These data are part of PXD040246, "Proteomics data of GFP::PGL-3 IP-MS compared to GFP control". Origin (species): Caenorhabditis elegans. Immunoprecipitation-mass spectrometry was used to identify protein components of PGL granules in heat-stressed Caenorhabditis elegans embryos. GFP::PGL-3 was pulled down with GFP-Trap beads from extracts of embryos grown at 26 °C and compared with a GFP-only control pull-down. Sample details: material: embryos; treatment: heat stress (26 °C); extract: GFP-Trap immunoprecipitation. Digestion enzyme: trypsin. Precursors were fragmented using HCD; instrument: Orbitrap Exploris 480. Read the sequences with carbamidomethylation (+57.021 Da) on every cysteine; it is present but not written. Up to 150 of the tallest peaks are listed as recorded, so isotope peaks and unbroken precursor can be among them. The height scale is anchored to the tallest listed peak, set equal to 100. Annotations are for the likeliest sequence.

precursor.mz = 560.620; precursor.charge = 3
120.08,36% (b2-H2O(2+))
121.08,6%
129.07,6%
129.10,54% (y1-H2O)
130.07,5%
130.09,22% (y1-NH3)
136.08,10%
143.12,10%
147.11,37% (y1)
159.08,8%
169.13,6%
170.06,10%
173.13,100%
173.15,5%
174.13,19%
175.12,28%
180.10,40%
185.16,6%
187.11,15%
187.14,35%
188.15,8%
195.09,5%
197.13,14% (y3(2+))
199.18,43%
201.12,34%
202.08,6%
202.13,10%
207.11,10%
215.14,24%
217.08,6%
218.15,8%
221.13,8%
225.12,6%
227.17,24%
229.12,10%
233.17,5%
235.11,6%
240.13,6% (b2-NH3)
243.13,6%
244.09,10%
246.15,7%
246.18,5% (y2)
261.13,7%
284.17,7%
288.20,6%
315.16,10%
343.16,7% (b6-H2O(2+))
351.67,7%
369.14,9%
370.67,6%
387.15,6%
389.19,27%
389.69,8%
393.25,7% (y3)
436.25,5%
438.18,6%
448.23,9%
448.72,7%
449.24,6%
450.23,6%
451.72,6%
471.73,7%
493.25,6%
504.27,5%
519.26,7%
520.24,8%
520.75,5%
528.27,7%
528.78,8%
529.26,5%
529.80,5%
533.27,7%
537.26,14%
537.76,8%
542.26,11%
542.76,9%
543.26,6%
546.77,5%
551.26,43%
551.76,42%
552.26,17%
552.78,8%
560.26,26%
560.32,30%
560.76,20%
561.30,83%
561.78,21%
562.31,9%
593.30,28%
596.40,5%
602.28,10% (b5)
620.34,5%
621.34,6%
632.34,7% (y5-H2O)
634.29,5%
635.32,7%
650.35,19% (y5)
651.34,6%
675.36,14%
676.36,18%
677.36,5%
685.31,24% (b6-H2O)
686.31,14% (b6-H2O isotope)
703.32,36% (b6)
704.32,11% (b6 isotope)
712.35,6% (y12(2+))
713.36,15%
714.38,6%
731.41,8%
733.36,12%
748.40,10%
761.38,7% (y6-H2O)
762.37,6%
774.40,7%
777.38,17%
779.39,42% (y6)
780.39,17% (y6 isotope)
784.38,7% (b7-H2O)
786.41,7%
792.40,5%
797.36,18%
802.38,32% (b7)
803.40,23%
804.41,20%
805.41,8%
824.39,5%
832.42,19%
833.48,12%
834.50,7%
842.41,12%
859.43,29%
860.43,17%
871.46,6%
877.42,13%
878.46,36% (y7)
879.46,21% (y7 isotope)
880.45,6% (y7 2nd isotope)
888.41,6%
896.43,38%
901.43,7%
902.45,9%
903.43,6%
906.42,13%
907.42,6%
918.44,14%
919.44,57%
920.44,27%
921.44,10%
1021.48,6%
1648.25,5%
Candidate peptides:
1) KQSEETVVEEQFVK [99%]
Molecular formula: C73H118N18O27
Matched intensity: 22%
Bonds covered: 9 of 13
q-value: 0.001
Protein match: KH domain-containing protein akap-1 (akap-1, Q09285)
Position in protein: 288-301
Taxon: Caenorhabditis elegans